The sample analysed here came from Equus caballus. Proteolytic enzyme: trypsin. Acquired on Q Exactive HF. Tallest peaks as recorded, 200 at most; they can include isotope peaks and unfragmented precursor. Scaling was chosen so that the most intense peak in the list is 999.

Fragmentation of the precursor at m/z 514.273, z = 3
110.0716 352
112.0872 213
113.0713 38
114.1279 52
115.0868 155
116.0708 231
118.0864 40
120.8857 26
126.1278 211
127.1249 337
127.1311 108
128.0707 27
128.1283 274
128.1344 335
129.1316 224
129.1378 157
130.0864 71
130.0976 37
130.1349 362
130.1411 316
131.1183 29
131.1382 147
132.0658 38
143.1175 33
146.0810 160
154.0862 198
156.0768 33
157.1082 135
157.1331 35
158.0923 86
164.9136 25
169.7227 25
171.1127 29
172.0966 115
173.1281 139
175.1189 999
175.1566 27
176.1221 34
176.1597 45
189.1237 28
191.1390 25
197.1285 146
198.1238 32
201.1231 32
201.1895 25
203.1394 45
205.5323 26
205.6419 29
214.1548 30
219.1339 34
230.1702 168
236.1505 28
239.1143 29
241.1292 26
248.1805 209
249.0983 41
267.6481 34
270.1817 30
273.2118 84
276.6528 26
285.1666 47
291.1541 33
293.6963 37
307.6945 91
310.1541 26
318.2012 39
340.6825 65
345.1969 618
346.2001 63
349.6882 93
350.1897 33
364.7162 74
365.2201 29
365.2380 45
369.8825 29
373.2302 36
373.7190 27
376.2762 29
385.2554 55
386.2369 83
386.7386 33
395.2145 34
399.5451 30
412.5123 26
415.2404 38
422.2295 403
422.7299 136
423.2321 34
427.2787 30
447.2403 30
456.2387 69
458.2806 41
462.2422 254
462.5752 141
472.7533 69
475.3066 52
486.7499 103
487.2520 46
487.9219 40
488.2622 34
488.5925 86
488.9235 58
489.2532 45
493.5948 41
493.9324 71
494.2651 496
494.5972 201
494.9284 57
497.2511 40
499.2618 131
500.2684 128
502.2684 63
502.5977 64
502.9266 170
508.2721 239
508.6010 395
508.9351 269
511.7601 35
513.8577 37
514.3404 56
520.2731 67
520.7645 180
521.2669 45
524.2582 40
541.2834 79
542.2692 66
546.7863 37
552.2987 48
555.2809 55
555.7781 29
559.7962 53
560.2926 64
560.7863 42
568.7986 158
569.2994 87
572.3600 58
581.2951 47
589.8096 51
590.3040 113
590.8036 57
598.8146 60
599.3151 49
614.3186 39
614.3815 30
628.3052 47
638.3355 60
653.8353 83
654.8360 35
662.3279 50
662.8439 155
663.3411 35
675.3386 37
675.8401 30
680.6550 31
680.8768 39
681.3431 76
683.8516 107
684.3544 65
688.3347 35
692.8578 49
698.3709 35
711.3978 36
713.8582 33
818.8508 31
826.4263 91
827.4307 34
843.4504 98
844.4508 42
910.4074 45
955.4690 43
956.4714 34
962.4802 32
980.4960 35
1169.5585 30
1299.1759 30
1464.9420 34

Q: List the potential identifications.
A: [TMT6plex]-DLRNDEHTRR
Posterior probability: 99%

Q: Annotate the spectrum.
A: imm H 110.0716; imm R-NH3 112.0872; reporter ion 126.1278; reporter ion 127.1249; reporter ion 127.1311; reporter ion 128.1283; reporter ion 128.1344; reporter ion 129.1316; reporter ion 129.1378; reporter ion 130.1349; reporter ion 130.1411; reporter ion 131.1382; y1-H2O 157.1082; y1-NH3 158.0923; y1 175.1189; y1+i 176.1221; whole tag 230.1702; internal-HT 239.1143; y4-NH3²⁺ 276.6528; y4²⁺ 285.1666; b3²⁺ 307.6945; y5-H2O²⁺ 340.6825; b1 345.1969; b1+i 346.2001; y5²⁺ 349.6882; y5²⁺+i 350.1897; b4²⁺ 364.7162; b4²⁺+i 365.2201; internal-HTR 395.2145; y9³⁺ 399.5451; y3-NH3 415.2404; b5²⁺ 422.2295; b5²⁺+i 422.7299; b5²⁺+2i 423.2321; b2 458.2806; b6²⁺ 486.7499; b6²⁺+i 487.2520; internal-LRND 499.2618; precursor-H2O³⁺ 508.2721; precursor-NH3³⁺ 508.6010; precursor-NH3³⁺+i 508.9351; internal-EHTR 524.2582; y8²⁺ 542.2692; y4-NH3 552.2987; b7²⁺ 555.2809; b7²⁺+i 555.7781; y9-H2O²⁺ 589.8096; y9-NH3²⁺ 590.3040; y9-NH3²⁺+i 590.8036; y9²⁺ 598.8146; y9²⁺+i 599.3151; b3 614.3815; b9-NH3²⁺ 675.3386; b9-NH3²⁺+i 675.8401; y5-NH3 681.3431; b9²⁺ 683.8516; b9²⁺+i 684.3544; y5 698.3709; b4-NH3 711.3978; b5-NH3 826.4263; b5-NH3+i 827.4307; b5 843.4504; b5+i 844.4508; y7-NH3 910.4074; b6-NH3 955.4690; b6-NH3+i 956.4714